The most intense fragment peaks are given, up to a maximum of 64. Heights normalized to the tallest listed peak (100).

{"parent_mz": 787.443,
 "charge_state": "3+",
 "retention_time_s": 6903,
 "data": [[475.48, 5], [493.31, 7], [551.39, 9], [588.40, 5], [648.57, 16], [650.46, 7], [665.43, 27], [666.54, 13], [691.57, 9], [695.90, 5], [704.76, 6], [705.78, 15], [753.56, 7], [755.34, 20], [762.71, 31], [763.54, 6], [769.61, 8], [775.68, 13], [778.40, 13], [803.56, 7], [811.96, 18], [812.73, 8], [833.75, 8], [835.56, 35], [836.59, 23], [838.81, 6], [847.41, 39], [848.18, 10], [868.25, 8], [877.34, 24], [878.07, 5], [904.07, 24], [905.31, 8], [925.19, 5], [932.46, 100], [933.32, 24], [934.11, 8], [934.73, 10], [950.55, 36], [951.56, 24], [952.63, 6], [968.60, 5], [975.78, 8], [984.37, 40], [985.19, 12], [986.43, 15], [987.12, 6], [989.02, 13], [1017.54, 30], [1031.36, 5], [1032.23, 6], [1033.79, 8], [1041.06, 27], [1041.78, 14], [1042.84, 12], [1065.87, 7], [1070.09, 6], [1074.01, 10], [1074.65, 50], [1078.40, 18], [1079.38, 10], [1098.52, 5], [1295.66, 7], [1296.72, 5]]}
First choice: VLNGLGIALVSTSEGVITDK(+8.01)EAR(+10.01) 0.90
Formula: C89[13C]12H176N22[15N]6O35 | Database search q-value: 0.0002 | Species: Staphylococcus aureus | Neutral mass: 2359.307 Da
Matched peaks: 932.46 -> y18^2, 1074.65 -> y21^2, 847.41 -> y16^2, 950.55 -> b10, 1017.54 -> y20^2, 904.07 -> y17^2, 951.56 -> b10 13C, 755.34 -> y14^2, 811.96 -> y15^2, 705.78 -> y13^2, 989.02 -> y19^2 or b20^2, 650.46 -> b7-NH3, 475.48 -> y8^2

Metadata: Sample source (organism): Staphylococcus aureus subsp. aureus str. Newman. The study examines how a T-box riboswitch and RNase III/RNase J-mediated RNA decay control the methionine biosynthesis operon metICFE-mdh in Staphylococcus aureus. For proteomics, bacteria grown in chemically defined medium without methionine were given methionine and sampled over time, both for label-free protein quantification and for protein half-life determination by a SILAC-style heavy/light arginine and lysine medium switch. The digest was prepared with trypsin. Fragmented by CID. Expect fragment mass errors of up to 0.5 m/z.